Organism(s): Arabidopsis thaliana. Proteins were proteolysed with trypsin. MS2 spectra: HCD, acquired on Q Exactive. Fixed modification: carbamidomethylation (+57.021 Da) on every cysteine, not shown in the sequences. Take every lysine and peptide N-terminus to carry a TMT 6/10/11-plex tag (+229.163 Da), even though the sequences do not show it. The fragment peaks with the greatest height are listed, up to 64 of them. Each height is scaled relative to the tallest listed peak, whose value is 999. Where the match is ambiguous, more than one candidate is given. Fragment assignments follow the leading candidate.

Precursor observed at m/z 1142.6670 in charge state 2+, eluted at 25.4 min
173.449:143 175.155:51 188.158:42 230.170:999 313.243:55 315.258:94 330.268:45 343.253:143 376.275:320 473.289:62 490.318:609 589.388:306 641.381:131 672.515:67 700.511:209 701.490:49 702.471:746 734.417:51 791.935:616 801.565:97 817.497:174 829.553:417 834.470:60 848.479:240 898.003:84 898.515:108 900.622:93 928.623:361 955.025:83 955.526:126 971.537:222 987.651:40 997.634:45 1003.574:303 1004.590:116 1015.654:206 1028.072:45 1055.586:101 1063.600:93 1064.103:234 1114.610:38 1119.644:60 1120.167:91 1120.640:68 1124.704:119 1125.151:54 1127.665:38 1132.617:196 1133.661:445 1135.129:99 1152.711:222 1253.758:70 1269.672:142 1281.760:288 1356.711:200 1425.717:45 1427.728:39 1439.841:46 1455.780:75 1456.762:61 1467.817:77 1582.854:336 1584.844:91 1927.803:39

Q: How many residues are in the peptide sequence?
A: Residues: 13.

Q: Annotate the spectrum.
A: intact tag = 230.170 | a1 = 315.258 | b1 = 343.253 | y1 = 376.275 | y2-NH3 = 473.289 | y2 = 490.318 | y3 = 589.388 | b7++ = 641.381 | a2 = 672.515 | b2 = 700.511 | y4 = 702.471 | b8++ = 734.417 | b9++ = 791.935 | a3 = 801.565 | y5 = 817.497 | b3 = 829.553 | b10++ = 848.479 | b11++ = 898.003 | a4 = 900.622 | b4 = 928.623 | b12++ = 955.025 | b12++ iso1 = 955.526 | y12++ = 971.537 | b5-H2O = 997.634 | y6 = 1003.574 | b5 = 1015.654 | y7-H2O = 1114.610 | y7 = 1132.617 | precursor-H2O++ = 1133.661 | b6 = 1152.711 | a7 = 1253.758 | y8 = 1269.672 | b7 = 1281.760 | y9 = 1356.711 | a8 = 1439.841 | y10 = 1455.780 | b8 = 1467.817 | b9 = 1582.854

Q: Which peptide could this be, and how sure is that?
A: IKEVSHEWDLVNK (confidence 0.99)

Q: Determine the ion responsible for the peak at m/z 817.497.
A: The peak at m/z 817.497 is the ion y5, which here means the last 5 residues (DLVNK), charge 1+.

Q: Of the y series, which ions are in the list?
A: y1, y2, y3, y4, y5, y6, y7, y8, y9, y10 and y12.